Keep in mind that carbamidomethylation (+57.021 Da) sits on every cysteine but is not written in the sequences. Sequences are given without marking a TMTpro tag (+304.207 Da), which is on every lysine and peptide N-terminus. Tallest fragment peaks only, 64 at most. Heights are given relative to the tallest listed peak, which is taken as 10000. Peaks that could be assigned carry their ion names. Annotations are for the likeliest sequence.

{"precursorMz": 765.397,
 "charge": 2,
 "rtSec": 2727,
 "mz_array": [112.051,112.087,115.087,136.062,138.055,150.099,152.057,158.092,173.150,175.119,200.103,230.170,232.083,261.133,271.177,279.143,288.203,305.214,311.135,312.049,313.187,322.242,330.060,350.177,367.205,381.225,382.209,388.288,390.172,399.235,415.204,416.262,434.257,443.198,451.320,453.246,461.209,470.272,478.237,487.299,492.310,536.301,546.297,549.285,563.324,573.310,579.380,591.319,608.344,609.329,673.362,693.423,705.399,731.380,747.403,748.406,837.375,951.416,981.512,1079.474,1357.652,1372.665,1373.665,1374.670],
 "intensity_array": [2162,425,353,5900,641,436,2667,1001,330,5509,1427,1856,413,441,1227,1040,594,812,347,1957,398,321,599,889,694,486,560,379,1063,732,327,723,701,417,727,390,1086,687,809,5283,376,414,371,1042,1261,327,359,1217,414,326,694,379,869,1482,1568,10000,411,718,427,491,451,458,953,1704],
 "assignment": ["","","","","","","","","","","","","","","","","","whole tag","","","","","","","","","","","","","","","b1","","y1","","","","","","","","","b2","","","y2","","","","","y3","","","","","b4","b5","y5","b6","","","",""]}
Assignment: EDCQNQK
Estimated confidence: 0.90
Also possible: none close
Molecular formula: C50[13C]14H106N14[15N]4O22S
Theoretical neutral mass: 1528.7801 Da
Cleavages seen: 5 of 6
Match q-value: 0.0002
Protein: E3 ubiquitin-protein ligase UHRF2 (UHRF2, Q96PU4)

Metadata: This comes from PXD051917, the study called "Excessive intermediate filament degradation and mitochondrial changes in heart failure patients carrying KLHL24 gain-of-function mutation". The sample was taken from Homo sapiens. Proteins were cut into peptides with trypsin. The instrument in this experiment was Orbitrap Exploris 480; ions were fragmented by HCD.